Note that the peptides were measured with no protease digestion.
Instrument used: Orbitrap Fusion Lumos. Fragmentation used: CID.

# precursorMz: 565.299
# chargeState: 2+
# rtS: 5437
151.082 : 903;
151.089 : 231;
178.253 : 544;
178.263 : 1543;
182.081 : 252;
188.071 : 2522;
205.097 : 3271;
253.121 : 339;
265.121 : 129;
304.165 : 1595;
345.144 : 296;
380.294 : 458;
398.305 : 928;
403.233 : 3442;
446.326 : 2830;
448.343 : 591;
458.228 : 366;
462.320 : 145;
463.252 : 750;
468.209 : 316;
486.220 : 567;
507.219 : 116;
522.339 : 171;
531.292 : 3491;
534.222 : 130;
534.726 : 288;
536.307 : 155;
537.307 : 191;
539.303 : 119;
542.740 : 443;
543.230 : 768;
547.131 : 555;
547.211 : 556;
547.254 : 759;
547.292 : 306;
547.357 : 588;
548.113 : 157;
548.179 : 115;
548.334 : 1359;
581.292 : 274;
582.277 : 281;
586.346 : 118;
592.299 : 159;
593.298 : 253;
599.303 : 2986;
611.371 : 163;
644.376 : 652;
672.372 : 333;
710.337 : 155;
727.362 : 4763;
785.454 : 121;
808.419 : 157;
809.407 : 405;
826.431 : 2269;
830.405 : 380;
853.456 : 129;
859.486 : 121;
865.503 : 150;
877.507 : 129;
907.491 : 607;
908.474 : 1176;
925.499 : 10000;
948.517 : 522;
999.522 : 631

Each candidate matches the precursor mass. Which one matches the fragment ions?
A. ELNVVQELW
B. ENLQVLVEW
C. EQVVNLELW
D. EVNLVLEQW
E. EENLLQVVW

E, EENLLQVVW. Matched b and y ion counts: 2 for A, 2 for B, 2 for C, 2 for D and 10 for E.

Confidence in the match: very high, 99%
Fragment assignments:
- 925.499: b8
- 727.362: b6
- 531.292: y4
- 403.233: y3
- 205.097: y1
- 599.303: b5
- 826.431: b7
- 304.165: y2
- 908.474: b8-NH3
- 644.376: y5
- 907.491: b8-H2O
- 486.220: b4
- 809.407: b7-NH3
- 468.209: b4-H2O
- 345.144: a3
- 582.277: b5-NH3
- 581.292: b5-H2O
- 808.419: b7-H2O
- 710.337: b6-NH3
Likely also present: SVLPFQIYY/2 at m/z 565.30, with y1 182.081, y3 458.228, b6 672.372, b7 785.454, y6 830.405, b8 948.517